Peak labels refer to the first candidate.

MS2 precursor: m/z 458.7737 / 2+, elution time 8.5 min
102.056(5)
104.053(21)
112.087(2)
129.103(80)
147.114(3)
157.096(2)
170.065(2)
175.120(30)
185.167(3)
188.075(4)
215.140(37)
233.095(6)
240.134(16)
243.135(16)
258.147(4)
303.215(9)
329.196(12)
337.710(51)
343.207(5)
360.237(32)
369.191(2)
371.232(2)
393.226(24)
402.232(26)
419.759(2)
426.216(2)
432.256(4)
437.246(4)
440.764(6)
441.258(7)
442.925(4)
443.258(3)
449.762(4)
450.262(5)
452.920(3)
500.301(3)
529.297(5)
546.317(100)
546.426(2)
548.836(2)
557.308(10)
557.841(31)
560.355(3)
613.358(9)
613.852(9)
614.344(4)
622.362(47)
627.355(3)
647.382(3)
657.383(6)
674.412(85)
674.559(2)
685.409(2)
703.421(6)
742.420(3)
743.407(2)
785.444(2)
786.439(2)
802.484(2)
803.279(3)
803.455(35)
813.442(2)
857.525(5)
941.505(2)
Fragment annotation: immonium E (102.056), immonium R-NH3 (112.087), y1 (175.120), a2 (215.140), int(EK-H2O) (240.134), b2 (243.135), int(EK) (258.147), y2 (303.215), y5-NH3 2+ (329.196), y5 2+ (337.710), y3-NH3 (343.207), y3 (360.237), b3 (371.232), y6-H2O 2+ (393.226), y6 2+ (402.232), parent-NH3 2+ (450.262), int(KWGK) (500.301), y4 (546.317), b4 (557.308), y5-NH3 (657.383), y5 (674.412), y6-H2O (785.444), y6 (803.455)
Top candidate: LEKWGKR 0.99
Modifications: none
Chemical formula: C42H69N13O10
Calculated monoisotopic mass: 915.5290 Da
Matched intensity: 62%
Backbone bonds with an ion: 6 of 6
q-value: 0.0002
Order not shown by the fragments: none

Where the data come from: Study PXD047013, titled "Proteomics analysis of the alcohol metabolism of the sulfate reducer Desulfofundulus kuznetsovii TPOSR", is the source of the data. The sample is from Desulfofundulus sp. TPOSR. The sample: strain: TPOSR (DSM 110707); genome: GCF_011393055.1; material: cells; treatment: lactate (20 mM) as electron donor; time: mid-exponential phase. The digesting enzyme was trypsin. Instrument: Orbitrap Exploris 480; fragmentation: HCD.